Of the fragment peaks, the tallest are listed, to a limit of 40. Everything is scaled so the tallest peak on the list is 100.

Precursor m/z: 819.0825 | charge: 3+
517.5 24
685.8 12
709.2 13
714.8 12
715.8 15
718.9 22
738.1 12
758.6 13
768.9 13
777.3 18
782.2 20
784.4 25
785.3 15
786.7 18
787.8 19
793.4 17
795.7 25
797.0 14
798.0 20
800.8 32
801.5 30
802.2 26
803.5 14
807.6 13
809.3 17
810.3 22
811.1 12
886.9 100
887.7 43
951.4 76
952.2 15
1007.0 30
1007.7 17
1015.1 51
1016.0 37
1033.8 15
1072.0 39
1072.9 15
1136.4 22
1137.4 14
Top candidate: ALEIQEPEQAVTLPPHEPAEEK (confidence 90%)
Modifications: none; Elemental formula: C108H171N27O38; Calculated mass: 2454.2278 Da; Precursor mass error: -0.9 ppm; Share of listed intensity explained: 35%; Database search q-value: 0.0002; Source protein: Uncharacterized protein (SELMODRAFT_443333, D8S0I6); Species: Selaginella moellendorffii; Neutral mass: 2454.226 Da; Residues the ladder does not order: P7-L13, P14-K22
Peak labels:
y9++ 517.5
y21+++ 795.7
y16++ 886.9
y17++ 951.4
y18++ 1015.1
y19++ 1072.0
y20++ 1136.4

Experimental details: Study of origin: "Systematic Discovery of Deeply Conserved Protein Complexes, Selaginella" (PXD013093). Sample: Selaginella moellendorffii. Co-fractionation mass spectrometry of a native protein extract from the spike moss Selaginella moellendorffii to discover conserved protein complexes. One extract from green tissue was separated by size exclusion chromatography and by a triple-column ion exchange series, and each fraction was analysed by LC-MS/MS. Sample details: run type: fraction series; material: green tissue; extract: native protein extract, size exclusion chromatography; fraction: SEC fraction 03. Peptides were generated by digestion with trypsin. These spectra were measured on Orbitrap Fusion Lumos. Fragment masses are of low resolution, good to about 0.5 m/z.